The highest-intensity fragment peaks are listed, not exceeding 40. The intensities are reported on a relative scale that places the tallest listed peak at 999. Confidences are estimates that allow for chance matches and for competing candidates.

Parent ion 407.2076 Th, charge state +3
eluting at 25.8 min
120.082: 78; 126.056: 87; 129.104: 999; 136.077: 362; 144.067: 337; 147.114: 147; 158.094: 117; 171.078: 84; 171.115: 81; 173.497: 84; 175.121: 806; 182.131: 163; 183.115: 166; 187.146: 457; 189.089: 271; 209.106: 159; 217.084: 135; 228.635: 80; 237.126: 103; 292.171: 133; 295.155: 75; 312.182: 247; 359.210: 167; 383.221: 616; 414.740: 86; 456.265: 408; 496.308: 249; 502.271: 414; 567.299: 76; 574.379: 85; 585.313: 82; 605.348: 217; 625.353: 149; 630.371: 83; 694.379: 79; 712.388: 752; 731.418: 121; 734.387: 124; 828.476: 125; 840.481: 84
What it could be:
#1 DTYKSEIAHR (99%)
PTMs: none | Elemental formula: C52H82N16O18 | Monoisotopic mass: 1218.5993 Da | Precursor error: +1.4 ppm | Neutral mass: 1218.601 Da | Stretches of unproven order: D1-T2
Interpreted peaks: 136.077 [imm Y]; 158.094 [y1-NH3]; 175.121 [y1]; 189.089 [a2]; 209.106 [int. AH]; 217.084 [b2]; 292.171 [int. YK]; 295.155 [y2-NH3]; 312.182 [y2]; 383.221 [y3]; 496.308 [y4]; 502.271 [y8++]; 625.353 [y5]; 694.379 [y6-H2O]; 712.388 [y6]; 840.481 [y7]

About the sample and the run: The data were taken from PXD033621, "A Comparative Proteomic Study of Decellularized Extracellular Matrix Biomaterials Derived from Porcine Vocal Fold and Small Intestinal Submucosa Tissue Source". Species sampled: Sus scrofa. Sample details: material: small intestinal submucosa; treatment: decellularized (commercial). Digested with trypsin. Instrument = Orbitrap Fusion.